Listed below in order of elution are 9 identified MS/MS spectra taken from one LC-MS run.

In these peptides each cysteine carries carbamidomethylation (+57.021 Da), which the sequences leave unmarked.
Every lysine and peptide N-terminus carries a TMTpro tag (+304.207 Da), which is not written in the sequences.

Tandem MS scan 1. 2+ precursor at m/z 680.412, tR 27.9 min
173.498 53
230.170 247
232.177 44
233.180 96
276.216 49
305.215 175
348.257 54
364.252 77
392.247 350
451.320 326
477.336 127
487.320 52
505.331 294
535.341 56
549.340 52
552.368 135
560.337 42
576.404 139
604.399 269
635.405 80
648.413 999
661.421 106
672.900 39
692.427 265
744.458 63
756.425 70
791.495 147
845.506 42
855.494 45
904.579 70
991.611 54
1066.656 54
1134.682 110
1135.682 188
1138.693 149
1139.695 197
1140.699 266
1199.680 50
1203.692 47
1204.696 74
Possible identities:
1. SIVGM[Oxidation]TK (0.99)
PTMs: oxidation on M5 | Chemical formula: C47[13C]14H108N10[15N]4O17S | Matched intensity: 68% | Stretches of unproven order: none
Annotation: precursor-CH4SO^2 = 648.413, b1 = 392.247, y1 = 451.320, b2 = 505.331, b3 = 604.399, y4-CH4SO = 692.427, tag ion = 305.215, y5-CH4SO = 791.495, a3 = 576.404, y2 = 552.368, a2 = 477.336, b4 = 661.421, y3-CH4SO = 635.405, a1 = 364.252, y6-CH4SO = 904.579, y4 = 756.425, b5-CH4SO = 744.458, y2-NH3 = 535.341, b2-H2O = 487.320, y5 = 855.494, b6-CH4SO = 845.506

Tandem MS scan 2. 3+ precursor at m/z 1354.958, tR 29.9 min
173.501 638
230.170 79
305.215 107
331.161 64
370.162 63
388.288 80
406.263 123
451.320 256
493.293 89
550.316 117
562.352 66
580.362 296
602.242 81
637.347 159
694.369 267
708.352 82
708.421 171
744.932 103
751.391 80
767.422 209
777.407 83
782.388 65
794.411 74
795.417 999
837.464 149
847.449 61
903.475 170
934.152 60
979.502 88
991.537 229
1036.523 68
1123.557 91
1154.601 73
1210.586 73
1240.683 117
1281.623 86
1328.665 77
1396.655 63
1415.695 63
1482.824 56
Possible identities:
1. TSGSGTPSGSSADSSTSSSSSSSGVFSSSYAM[Oxidation]EQEK (0.90)
PTMs: oxidation on M32 | Chemical formula: C151[13C]14H262N40[15N]4O72S | Matched intensity: 69% | Source protein: ubiquitinyl hydrolase 1 (Usp24, A0A8I6A2B7) | Stretches of unproven order: P7-S8, S14-M32
Annotation: b6 = 795.417, y2 = 580.362, b5 = 694.369, y1 = 451.320, y6-CH4SO = 991.537, a6 = 767.422, y3 = 708.421, b4 = 637.347, y4 = 837.464, b1 = 406.263, b3 = 550.316, tag ion = 305.215, b10 = 1123.557, b2 = 493.293, b8 = 979.502, b12 = 1281.623, b6-H2O = 777.407, y9-CH4SO = 1328.665, y7-CH4SO = 1154.601, b11 = 1210.586, b9 = 1036.523, y2-H2O = 562.352, internal SSGV = 331.161, y10-CH4SO = 1415.695, b13 = 1396.655

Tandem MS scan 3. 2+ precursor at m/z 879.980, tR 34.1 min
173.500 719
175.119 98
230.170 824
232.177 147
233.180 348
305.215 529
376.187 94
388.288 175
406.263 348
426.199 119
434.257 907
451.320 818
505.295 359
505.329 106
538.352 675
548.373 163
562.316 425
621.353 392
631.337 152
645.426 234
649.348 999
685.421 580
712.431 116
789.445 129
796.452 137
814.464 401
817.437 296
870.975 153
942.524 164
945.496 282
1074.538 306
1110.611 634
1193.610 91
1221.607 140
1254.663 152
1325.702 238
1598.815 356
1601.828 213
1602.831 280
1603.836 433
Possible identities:
1. EAGSPAQEFSK (0.99)
PTMs: only the fixed ones | Chemical formula: C65[13C]14H125N15[15N]4O25 | Matched intensity: 69% | Source protein: Proline-rich coiled-coil 2B (Prrc2b, D3ZZ51) | Stretches of unproven order: P5-A6
Annotation: b4 = 649.348, b1 = 434.257, y1 = 451.320, y2 = 538.352, y7 = 1110.611, y3 = 685.421, tag ion = 305.215, b3 = 562.316, y4 = 814.464, a4 = 621.353, b2 = 505.295, a1 = 406.263, b8 = 1074.538, b6 = 817.437, b7 = 945.496, y10 = 1325.702, y5 = 942.524, precursor-H2O^2 = 870.975, y9 = 1254.663, b4-H2O = 631.337, b9 = 1221.607, y4-H2O = 796.452, a6 = 789.445, internal PAQE = 426.199, a9 = 1193.610

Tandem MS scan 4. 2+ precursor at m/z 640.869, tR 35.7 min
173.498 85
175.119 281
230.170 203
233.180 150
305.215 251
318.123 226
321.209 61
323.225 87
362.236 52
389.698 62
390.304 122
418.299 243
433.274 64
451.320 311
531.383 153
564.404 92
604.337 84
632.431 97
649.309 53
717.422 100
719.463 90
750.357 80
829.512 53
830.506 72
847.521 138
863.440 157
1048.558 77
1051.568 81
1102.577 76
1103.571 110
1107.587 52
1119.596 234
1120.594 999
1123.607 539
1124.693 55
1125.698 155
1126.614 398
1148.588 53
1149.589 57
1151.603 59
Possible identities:
1. LLTSQVCR (0.99)
PTMs: only the fixed ones | Chemical formula: C48[13C]7H98N14[15N]2O16S | Matched intensity: 31% | Source protein: Coagulation factor XII (F12, D3ZTE0) | Stretches of unproven order: V6-C7
Annotation: y1 = 175.119, tag ion = 305.215, b1 = 418.299, y2-NH3 = 318.123, y7 = 863.440, b2 = 531.383, b5 = 847.521, a1 = 390.304, b3 = 632.431, b4 = 719.463, y6 = 750.357, y5 = 649.309, b5-H2O = 829.512

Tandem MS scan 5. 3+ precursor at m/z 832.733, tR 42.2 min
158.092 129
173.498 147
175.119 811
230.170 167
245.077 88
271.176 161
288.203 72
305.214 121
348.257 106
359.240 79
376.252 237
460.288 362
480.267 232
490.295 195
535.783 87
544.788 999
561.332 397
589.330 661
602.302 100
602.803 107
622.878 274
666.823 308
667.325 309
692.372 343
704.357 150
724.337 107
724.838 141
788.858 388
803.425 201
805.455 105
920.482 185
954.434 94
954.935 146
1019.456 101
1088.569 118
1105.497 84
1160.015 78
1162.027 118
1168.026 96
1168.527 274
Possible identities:
1. ANAMLDEDEDERVDETALR (0.99)
PTMs: only the fixed ones | Chemical formula: C95[13C]7H167N27[15N]2O41S | Matched intensity: 85% | Source protein: Ubiquitin-associated domain-containing protein 1 (Ubac1, Q5XIR9) | Stretches of unproven order: none
Annotation: y9^2 = 544.788, y1 = 175.119, y5 = 589.330, b3 = 561.332, y13^2 = 788.858, y4 = 460.288, b4 = 692.372, y11^2 iso1 = 667.325, y11^2 = 666.823, b1 = 376.252, y8^2 = 480.267, y7 = 803.425, b2 = 490.295, b6 = 920.482, y2-NH3 = 271.176, y6 = 704.357, b14^2 iso1 = 954.935, y12^2 iso1 = 724.838, y1-NH3 = 158.092, tag ion = 305.214, y9 = 1088.569, y12^2 = 724.337, y10^2 iso1 = 602.803, a1 = 348.257, b5 = 805.455, y10^2 = 602.302, b14^2 = 954.434, internal DE = 245.077, y9-H2O^2 = 535.783, y3 = 359.240, y2 = 288.203

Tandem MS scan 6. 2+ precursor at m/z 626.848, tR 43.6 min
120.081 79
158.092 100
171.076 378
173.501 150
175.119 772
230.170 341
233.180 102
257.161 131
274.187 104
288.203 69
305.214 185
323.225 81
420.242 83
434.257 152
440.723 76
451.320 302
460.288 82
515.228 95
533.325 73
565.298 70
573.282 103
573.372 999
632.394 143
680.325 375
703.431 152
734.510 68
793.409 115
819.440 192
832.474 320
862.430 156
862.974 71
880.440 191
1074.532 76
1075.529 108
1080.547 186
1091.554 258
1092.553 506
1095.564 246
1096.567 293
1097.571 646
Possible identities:
1. EMDLSVVR (0.99)
PTMs: only the fixed ones | Chemical formula: C47[13C]7H94N12[15N]2O17S | Matched intensity: 42% | Source protein: Nuclear factor NF-kappa-B p105 subunit (Nfkb1, Q63369) | Stretches of unproven order: none
Annotation: y5 = 573.372, y1 = 175.119, b3 = 680.325, y7 = 819.440, b5 = 880.440, tag ion = 305.214, b5-H2O = 862.430, b1 = 434.257, y2-NH3 = 257.161, b4 = 793.409, y2 = 274.187, y1-NH3 = 158.092, y4 = 460.288, b2 = 565.298

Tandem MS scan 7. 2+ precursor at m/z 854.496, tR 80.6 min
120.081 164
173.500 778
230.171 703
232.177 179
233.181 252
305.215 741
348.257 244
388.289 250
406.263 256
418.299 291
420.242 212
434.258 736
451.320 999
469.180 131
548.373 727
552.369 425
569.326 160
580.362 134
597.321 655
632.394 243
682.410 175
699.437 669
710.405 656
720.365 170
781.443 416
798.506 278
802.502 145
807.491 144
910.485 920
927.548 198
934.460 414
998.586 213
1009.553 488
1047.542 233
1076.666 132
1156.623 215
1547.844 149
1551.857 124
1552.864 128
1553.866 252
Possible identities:
1. EYLAEVFTK (0.99)
PTMs: only the fixed ones | Chemical formula: C68[13C]14H128N12[15N]4O22 | Matched intensity: 58% | Source protein: ATP synthase subunit s, mitochondrial (Dmac2l, Q5XIM4) | Stretches of unproven order: none
Annotation: y1 = 451.320, b5 = 910.485, tag ion = 305.215, b1 = 434.258, y3 = 699.437, b3 = 710.405, b2 = 597.321, b6 = 1009.553, y2 = 552.369, b4 = 781.443, y4 = 798.506, a1 = 406.263, b7 = 1156.623, y6 = 998.586, y5 = 927.548, a3 = 682.410, Imm-F = 120.081, a2 = 569.326

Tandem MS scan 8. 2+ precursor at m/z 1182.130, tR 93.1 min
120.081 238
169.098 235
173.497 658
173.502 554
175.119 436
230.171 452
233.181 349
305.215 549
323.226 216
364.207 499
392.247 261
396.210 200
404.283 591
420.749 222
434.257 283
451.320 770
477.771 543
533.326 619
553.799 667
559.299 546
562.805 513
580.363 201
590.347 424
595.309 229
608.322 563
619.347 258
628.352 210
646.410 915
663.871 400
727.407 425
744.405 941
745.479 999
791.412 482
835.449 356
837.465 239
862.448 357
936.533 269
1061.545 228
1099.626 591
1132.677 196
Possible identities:
1. SSELNLNSDGGLLSLPWTR (0.90)
PTMs: only the fixed ones | Chemical formula: C97[13C]7H168N26[15N]2O34 | Matched intensity: 19% | Source protein: Poly (ADP-ribose) polymerase family, member 9 (Parp9, A0A8I6AD67) | Stretches of unproven order: S2-E3, L4-N5, L6-D9, G10-L15, P16-T18
Annotation: y10 = 1099.626, b3 = 608.322, tag ion = 305.215, y4 = 559.299, y1 = 175.119, b5 = 835.449, b1 = 392.247

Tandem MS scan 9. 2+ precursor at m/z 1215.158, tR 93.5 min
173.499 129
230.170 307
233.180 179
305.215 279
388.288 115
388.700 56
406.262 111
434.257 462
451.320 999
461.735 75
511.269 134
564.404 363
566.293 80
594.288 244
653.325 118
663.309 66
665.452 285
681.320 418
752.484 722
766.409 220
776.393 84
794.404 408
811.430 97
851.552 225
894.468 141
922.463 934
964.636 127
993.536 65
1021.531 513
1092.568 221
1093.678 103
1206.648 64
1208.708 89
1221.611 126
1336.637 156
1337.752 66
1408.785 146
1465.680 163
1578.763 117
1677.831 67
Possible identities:
1. ECSLQVAEDELVSTLK (0.99)
PTMs: only the fixed ones | Chemical formula: C92[13C]14H179N21[15N]4O36S | Matched intensity: 88% | Source protein: Ubiquitin-like protein 4A (Ubl4a, B2GV38) | Stretches of unproven order: none
Annotation: y1 = 451.320, b5 = 922.463, y4 = 752.484, b6 = 1021.531, b1 = 434.257, b3 = 681.320, b4 = 794.404, y2 = 564.404, y3 = 665.452, tag ion = 305.215, b2 = 594.288, y5 = 851.552, b7 = 1092.568, a4 = 766.409, b10 = 1465.680, b9 = 1336.637, y10 = 1408.785, a5 = 894.468, y6 = 964.636, b8 = 1221.611, a3 = 653.325, b11 = 1578.763, a1 = 406.262, y7 = 1093.678, y8 = 1208.708, b4-H2O = 776.393, a2 = 566.293, b12 = 1677.831, b3-H2O = 663.309, y9 = 1337.752, a6 = 993.536, precursor-NH3^2 = 1206.648

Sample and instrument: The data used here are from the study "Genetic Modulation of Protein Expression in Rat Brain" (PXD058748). Source organism: Rattus norvegicus. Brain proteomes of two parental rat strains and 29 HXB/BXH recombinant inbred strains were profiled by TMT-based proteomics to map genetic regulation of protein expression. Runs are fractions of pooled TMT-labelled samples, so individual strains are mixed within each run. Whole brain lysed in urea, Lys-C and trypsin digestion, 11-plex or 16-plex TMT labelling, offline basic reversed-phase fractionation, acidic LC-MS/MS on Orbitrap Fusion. Sample details: material: whole brain. Proteins were proteolysed with trypsin. Acquired on Orbitrap Fusion with HCD.